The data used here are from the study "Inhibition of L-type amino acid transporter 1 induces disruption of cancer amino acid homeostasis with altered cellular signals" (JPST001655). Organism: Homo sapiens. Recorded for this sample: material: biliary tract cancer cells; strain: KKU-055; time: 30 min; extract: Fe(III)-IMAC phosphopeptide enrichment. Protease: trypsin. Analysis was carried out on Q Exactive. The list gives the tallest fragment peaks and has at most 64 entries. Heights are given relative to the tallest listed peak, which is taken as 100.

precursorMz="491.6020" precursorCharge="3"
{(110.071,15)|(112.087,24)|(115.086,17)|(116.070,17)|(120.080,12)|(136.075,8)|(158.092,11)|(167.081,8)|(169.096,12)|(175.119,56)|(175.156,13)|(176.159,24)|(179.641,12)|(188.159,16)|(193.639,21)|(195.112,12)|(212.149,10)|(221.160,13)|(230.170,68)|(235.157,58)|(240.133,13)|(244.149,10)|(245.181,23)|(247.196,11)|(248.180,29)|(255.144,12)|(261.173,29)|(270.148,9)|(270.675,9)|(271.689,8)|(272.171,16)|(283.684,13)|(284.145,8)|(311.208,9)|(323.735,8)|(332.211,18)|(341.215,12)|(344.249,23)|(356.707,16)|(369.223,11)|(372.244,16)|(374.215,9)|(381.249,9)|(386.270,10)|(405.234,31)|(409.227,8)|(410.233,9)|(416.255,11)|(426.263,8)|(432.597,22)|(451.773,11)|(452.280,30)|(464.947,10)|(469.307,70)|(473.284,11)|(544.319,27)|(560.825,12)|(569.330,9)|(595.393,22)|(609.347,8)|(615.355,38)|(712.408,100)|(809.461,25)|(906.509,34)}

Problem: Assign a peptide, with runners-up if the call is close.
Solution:
  [+229.1629]-RT[+79.9663]PPPAAVAQR, probability 0.99

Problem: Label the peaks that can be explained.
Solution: 112.09 -> imm R-NH3, 158.09 -> y1-NH3, 169.10 -> PA internal, 175.12 -> y1, 193.64 -> b1 2+, 195.11 -> PP internal, 230.17 -> tag ion, 235.16 -> b2-H3PO4 2+, 240.13 -> PAA internal, 283.68 -> b3-H3PO4 2+, 284.15 -> b2 2+, 332.21 -> b4-H3PO4 2+, 356.71 -> y7 2+, 374.22 -> y3, 386.27 -> b1, 405.23 -> y8 2+, 416.26 -> b6-H3PO4 2+, 451.77 -> b7-H3PO4 2+, 469.31 -> b2-H3PO4, 473.28 -> y4, 544.32 -> y5, 615.36 -> y6, 712.41 -> y7, 809.46 -> y8, 906.51 -> y9

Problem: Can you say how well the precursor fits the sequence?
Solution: Referenced to the computed m/z of 491.6027, the error is -1.5 ppm.